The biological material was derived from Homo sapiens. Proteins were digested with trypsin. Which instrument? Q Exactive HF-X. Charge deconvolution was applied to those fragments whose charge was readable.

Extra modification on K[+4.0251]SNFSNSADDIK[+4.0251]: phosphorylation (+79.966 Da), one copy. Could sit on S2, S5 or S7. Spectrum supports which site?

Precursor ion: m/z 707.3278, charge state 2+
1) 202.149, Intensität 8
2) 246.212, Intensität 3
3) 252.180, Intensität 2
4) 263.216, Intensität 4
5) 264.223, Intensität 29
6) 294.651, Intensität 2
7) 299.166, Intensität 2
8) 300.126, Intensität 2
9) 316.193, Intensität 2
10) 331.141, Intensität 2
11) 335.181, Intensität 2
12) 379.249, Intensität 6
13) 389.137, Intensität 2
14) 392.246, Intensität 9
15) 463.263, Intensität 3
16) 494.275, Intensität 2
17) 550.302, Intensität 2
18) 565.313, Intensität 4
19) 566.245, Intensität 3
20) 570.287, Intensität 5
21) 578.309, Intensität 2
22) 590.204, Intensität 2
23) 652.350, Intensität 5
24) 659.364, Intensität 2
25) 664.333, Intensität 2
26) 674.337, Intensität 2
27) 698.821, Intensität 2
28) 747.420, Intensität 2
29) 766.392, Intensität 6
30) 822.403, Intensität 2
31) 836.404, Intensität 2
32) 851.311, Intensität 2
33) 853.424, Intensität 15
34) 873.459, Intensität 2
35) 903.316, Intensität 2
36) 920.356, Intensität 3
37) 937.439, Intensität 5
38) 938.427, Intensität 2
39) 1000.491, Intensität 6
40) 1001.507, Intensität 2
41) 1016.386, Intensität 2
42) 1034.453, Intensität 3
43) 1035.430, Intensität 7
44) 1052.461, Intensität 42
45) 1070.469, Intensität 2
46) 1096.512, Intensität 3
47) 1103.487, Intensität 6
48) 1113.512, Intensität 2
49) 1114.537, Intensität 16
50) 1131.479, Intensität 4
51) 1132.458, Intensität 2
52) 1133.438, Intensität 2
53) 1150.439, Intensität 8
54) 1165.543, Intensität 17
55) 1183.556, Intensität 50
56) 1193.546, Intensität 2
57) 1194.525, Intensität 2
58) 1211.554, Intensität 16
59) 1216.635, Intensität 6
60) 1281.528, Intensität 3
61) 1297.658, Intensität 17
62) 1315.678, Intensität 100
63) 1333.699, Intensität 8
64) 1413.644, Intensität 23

Evidence: y8 at 853.424, y9 at 1000.491 and y10 at 1114.537. Fits S2. Does not fit S5. Placement on S2 fits y7 at 766.392, y8 at 853.424 and y10 at 1114.537; placement on S7 does not. The site is S2: K[+4.0251]S[+79.9663]NFSNSADDIK[+4.0251].

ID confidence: confident
Peak identities:
  264.22 y2 +IK[+4.0251]
  379.25 y3 +D
  494.28 y4 +D
  565.31 y5 +A
  652.35 y6 +S
  766.39 y7 +N
  853.42 y8 +S
  1000.49 y9 +F
  1114.54 y10 +N
  1281.53 y11 +S[+79.9663]
  300.13 b2 +K[+4.0251]S[+79.9663]
  1035.43 b9
  1150.44 b10 +D
  246.21 y2-18
  836.40 y8-17
  1096.51 y10-18
  1183.56 y11-98
  202.15 b2-98
  316.19 b3-98
  463.26 b4-98
  550.30 b5-98
  664.33 b6-98
  822.40 b8-98
  937.44 b9-98
  1052.46 b10-98
  1165.54 b11-98
  698.82 precursor-17(2+)
  1413.64 precursor
  389.14 internal SADD
  938.43 b9-98 iso1
  1001.51 y9 iso1